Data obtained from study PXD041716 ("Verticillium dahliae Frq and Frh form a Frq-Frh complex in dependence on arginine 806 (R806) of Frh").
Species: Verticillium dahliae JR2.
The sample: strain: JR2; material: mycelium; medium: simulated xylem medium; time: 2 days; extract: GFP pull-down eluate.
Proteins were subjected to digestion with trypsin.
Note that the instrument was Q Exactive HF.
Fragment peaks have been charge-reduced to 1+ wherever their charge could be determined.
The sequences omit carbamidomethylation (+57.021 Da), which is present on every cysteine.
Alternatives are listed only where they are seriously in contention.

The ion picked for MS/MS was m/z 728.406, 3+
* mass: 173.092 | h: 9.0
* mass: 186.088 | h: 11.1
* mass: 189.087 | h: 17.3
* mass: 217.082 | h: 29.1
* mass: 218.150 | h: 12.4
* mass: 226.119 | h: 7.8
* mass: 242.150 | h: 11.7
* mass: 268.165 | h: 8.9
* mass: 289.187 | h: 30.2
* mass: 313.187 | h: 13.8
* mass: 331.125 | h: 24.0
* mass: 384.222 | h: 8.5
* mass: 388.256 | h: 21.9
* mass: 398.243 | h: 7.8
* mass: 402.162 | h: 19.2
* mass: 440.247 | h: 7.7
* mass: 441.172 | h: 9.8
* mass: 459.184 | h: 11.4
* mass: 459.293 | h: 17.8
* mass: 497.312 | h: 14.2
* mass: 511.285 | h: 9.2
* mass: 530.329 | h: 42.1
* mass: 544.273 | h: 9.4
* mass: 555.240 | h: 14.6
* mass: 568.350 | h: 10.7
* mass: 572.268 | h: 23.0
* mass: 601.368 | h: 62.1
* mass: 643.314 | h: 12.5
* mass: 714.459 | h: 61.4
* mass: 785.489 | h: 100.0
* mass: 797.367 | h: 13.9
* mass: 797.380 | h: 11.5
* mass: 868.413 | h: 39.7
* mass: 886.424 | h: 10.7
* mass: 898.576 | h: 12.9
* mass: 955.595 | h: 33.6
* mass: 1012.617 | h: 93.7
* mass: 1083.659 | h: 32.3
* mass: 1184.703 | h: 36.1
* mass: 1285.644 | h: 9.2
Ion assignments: y2 +AK 218.150, y3 +A 289.187, y4 +V 388.256, y5 +A 459.293, y6 +A 530.329, y7 +A 601.368, y8 +L 714.459, y9 +A 785.489, y10 +I 898.576, y11 +G 955.595, y12 +G 1012.617, y13 +A 1083.659, y14 +T 1184.703, b2 +SE 217.082, b3 +N 331.125, b4 +A 402.162, b5 +G 459.184, b6 +I 572.268, b10 886.424, b15 1285.644, b5-H2O 441.172, b6-NH3 555.240, b9-H2O 797.380, b10-H2O 868.413, a2 189.087, a6 544.273, internal AT 173.092, internal NA 186.088, internal AGI 242.150, internal AGIA 313.187
Shortlist:
1. SENAGIAATAITAGGIALAAAVAAK: 99%
PTMs: none
Formula: C94H163N27O32
Calculated monoisotopic mass: 2182.1957 Da
Matched intensity: 89%
Backbone bonds with an ion: 19 of 24
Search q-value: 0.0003
Precursor neutral mass: 2182.196 Da